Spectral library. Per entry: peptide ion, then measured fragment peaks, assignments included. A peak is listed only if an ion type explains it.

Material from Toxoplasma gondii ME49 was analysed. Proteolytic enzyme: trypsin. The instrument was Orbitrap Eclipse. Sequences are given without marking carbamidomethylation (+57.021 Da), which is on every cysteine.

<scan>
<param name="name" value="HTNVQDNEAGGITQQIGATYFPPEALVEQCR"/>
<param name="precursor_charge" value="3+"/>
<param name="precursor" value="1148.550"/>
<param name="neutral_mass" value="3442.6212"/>
<mz>136.075 230.113 358.172 395.190 452.224 463.210 580.283 592.248 599.799 600.300 669.309 691.315 695.316 797.364 804.401 875.442 938.398 1004.479 1009.433 1066.463 1101.534 1123.476 1181.552 1198.590 1236.563 1319.609 1337.614 1345.653 1346.658 1465.671 1508.731 1509.724 1594.733 1609.757 1737.825 1738.828</mz>
<relInt>49 94 65 44 44 76 52 80 278 296 72 102 74 86 53 99 134 62 125 54 216 119 44 999 222 52 54 256 301 87 131 147 45 65 99 144</relInt>
<ann>"immonium Y" "internal TQ" "internal TQQ" "internal PPEA" "b4" "y3" "b5" "y4" "y10^2" "y10^2 13C" "b13^2" "y5" "b6" "b15^2" "y6" "y7" "b8" "y8" "b9" "b10" "y9" "b11" "y10-NH3" "y10" "b12" "b13-H2O" "b13" "y11" "y11 13C" "b14" "y12" "y12 13C" "y29-NH3^2" "y13" "y15" "y15 13C"</ann>
</scan>
Confidence: near certain, 99%